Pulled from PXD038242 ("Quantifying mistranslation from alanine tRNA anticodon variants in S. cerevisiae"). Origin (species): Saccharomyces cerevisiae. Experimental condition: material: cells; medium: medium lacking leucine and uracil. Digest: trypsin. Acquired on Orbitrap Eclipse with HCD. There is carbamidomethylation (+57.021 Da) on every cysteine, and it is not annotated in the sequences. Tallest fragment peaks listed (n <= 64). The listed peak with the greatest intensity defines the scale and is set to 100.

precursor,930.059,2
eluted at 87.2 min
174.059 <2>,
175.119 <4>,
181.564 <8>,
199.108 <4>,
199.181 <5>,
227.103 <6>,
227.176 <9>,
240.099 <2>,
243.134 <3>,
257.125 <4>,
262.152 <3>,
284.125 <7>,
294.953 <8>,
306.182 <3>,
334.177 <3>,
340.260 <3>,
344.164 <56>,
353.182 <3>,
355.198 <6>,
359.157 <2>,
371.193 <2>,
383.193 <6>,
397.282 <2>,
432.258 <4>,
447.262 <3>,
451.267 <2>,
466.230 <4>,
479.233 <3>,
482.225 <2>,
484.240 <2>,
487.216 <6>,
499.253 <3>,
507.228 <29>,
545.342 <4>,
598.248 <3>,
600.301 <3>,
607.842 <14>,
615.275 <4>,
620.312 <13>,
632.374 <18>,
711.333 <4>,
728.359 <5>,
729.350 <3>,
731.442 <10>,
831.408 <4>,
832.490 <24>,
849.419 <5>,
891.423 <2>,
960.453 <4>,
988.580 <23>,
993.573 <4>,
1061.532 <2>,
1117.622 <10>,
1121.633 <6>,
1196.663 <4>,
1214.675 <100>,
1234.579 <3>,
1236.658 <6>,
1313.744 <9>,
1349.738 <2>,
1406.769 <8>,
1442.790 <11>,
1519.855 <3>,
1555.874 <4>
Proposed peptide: ILILGLDGAGK(+42.01)TTILYR
Confidence: 90%
PTMs: acetylation on K11
Backbone bonds with an ion: 9 of 16
From protein: ADP-ribosylation factor-like protein 1 (ARL1, P38116)
Position in protein: 21-37
Order not fixed by the main ion series: G8-A9, G10-I14, L15-Y16
Fragment ions:
174.059 <2> = unassigned,
175.119 <4> = y1,
181.564 <8> = unassigned,
199.108 <4> = unassigned,
199.181 <5> = a2,
227.103 <6> = unassigned,
227.176 <9> = b2,
240.099 <2> = unassigned,
243.134 <3> = unassigned,
257.125 <4> = unassigned,
262.152 <3> = unassigned,
284.125 <7> = unassigned,
294.953 <8> = unassigned,
306.182 <3> = unassigned,
334.177 <3> = unassigned,
340.260 <3> = b3,
344.164 <56> = unassigned,
353.182 <3> = unassigned,
355.198 <6> = unassigned,
359.157 <2> = unassigned,
371.193 <2> = unassigned,
383.193 <6> = unassigned,
397.282 <2> = unassigned,
432.258 <4> = unassigned,
447.262 <3> = unassigned,
451.267 <2> = y3,
466.230 <4> = unassigned,
479.233 <3> = unassigned,
482.225 <2> = unassigned,
484.240 <2> = unassigned,
487.216 <6> = unassigned,
499.253 <3> = unassigned,
507.228 <29> = unassigned,
545.342 <4> = unassigned,
598.248 <3> = unassigned,
600.301 <3> = unassigned,
607.842 <14> = unassigned,
615.275 <4> = unassigned,
620.312 <13> = unassigned,
632.374 <18> = unassigned,
711.333 <4> = unassigned,
728.359 <5> = unassigned,
729.350 <3> = unassigned,
731.442 <10> = unassigned,
831.408 <4> = unassigned,
832.490 <24> = unassigned,
849.419 <5> = unassigned,
891.423 <2> = unassigned,
960.453 <4> = unassigned,
988.580 <23> = unassigned,
993.573 <4> = y8,
1061.532 <2> = unassigned,
1117.622 <10> = unassigned,
1121.633 <6> = y10,
1196.663 <4> = unassigned,
1214.675 <100> = unassigned,
1234.579 <3> = unassigned,
1236.658 <6> = y11,
1313.744 <9> = unassigned,
1349.738 <2> = y12,
1406.769 <8> = y13,
1442.790 <11> = unassigned,
1519.855 <3> = y14,
1555.874 <4> = unassigned